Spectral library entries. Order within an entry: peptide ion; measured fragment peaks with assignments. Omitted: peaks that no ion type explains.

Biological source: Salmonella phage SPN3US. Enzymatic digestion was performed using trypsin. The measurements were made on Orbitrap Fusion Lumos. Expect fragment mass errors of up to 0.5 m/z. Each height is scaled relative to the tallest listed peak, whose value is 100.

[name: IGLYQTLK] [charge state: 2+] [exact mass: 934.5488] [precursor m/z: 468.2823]
Peak m/z	I	Ion
136.2	20	immonium Y
143.3	12	a2
147.2	17	y1
171.2	20	b2
242.3	8	y2-H2O
260.3	8	y2
284.2	9	b3
361.3	22	y3
472.3	9	y4-NH3
489.3	14	y4
652.4	35	y5
765.4	16	y6
822.4	100	y7
823.4	8	y7 M+1
ID confidence: near certain, 99%